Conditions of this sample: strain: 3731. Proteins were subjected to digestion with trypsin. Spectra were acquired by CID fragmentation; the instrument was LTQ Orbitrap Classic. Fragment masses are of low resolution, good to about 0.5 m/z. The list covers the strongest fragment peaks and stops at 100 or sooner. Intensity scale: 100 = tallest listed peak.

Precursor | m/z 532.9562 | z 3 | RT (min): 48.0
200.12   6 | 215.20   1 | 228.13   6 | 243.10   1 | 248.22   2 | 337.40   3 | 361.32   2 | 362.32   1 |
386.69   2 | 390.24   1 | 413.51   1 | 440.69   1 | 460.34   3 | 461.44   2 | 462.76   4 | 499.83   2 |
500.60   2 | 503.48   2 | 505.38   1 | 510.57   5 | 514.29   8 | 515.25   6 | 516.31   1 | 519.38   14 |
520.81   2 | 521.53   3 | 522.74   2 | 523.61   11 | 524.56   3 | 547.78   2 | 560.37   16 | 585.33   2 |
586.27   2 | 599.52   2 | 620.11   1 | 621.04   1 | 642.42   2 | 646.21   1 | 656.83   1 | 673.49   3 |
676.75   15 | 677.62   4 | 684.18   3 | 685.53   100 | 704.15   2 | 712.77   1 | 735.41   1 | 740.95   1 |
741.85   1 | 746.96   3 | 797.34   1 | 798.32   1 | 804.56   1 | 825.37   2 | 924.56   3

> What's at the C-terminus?
Lysine [K].

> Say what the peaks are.
* 503.48 = y4
* 560.37 = y5 +G
* 673.49 = y6 +L
* 337.40 = y6(2+)
* 499.83 = y9(2+) +PEV
* 685.53 = y13(2+)
* 228.13 = b2 +NI
* 924.56 = b9
* 462.76 = b9(2+)
* 519.38 = b10(2+) +L
* 200.12 = a2
* 676.75 = y13-H2O(2+) or y13-NH3(2+)

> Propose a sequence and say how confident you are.
NIGDKAPEVLGINEK
Match confidence: high
Alternative assignments: none found

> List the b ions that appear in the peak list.
b2, b9 and b10.

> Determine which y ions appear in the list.
y4, y5, y6, y9 and y13.

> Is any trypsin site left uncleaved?
1, located after K5.